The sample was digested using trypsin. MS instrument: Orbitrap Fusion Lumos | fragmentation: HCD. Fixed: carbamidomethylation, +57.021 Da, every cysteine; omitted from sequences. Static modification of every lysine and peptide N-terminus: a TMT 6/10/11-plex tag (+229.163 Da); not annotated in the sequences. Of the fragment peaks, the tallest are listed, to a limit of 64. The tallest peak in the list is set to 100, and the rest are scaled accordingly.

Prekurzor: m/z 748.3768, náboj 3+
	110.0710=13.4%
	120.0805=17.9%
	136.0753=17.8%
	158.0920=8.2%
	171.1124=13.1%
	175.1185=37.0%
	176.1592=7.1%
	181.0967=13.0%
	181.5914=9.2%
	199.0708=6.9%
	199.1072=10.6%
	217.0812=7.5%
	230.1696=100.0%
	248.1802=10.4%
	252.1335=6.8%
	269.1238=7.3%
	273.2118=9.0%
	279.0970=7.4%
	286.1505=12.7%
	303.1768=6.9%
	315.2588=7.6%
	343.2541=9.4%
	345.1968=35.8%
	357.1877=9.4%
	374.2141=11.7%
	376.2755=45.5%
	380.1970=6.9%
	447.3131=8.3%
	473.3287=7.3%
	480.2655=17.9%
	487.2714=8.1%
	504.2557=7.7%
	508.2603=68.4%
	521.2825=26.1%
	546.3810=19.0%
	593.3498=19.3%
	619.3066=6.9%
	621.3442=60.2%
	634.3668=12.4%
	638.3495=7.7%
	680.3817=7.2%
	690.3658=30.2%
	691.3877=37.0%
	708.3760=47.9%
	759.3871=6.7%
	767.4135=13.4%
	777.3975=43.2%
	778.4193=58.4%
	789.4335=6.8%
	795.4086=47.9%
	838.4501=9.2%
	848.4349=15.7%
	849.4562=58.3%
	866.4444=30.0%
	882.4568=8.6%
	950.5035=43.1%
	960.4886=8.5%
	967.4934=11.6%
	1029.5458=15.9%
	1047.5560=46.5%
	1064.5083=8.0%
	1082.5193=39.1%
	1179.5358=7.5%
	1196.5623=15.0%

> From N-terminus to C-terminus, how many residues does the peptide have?
The peptide has 19 residues.

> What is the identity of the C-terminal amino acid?
R = arginine.

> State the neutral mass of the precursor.
The neutral mass is 2242.109 Da, from (m/z − 1.00728) × 3.

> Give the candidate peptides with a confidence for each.
DYLSSATDNPTASGLFAQR
Probability: 99%
Alternative assignments: nothing close

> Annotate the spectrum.
175.1185 is y1, 303.1768 is y2, 374.2141 is y3, 521.2825 is y4, 634.3668 is y5, 691.3877 is y6, 778.4193 is y7, 849.4562 is y8, 950.5035 is y9, 1047.5560 is y10, 345.1968 is b1, 508.2603 is b2, 621.3442 is b3, 708.3760 is b4, 795.4086 is b5, 866.4444 is b6, 967.4934 is b7, 1082.5193 is b8, 1196.5623 is b9, 158.0920 is y1-NH3, 286.1505 is y2-NH3, 357.1877 is y3-NH3, 504.2557 is y4-NH3, 1029.5458 is y10-H2O, 690.3658 is b4-H2O, 777.3975 is b5-H2O, 848.4349 is b6-H2O, 1064.5083 is b8-H2O, 1179.5358 is b9-NH3, 480.2655 is a2, 593.3498 is a3, 680.3817 is a4, 767.4135 is a5, 838.4501 is a6, 171.1124 is internal-GL, 181.0967 is internal-PT-H2O, 199.0708 is internal-TD-H2O, 199.1072 is internal-PT, 217.0812 is internal-TD, 120.0805 is F immonium, 136.0753 is Y immonium, 230.1696 is intact tag

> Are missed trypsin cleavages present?
There are none.

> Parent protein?
Myosin IG (MYO1G, A0A8D1SSW4), residues 803 to 821; it is shared, with other genes numbering 1.

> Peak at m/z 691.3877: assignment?
The ion at m/z 691.3877 is y6, corresponding to the last 6 residues (GLFAQR), charge 1+.